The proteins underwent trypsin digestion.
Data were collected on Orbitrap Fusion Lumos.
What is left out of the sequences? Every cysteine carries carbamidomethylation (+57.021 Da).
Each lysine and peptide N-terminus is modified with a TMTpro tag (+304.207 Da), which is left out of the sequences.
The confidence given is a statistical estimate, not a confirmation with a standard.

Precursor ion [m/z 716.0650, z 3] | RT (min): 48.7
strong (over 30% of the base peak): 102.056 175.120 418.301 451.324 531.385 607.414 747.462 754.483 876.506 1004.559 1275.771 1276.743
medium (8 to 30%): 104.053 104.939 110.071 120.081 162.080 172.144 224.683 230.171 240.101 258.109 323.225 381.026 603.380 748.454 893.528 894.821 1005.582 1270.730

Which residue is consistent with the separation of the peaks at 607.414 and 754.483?
gap=147.069; residue=phenylalanine (F); residue mass=147.068

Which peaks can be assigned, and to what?
451.324 y1 +K; 607.414 y3 +GV; 754.483 y4 +F; 418.301 b1 +L; 531.385 b2 +I; 747.462 b4 +SE; 876.506 b5 +E; 1004.559 b6 +Q; 240.101 internal-EQ-H2O; 258.109 internal-EQ; 102.056 E immonium; 104.053 M immonium; 120.081 F immonium

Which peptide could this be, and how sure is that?
LISEEQMQEFGVK, probability 99%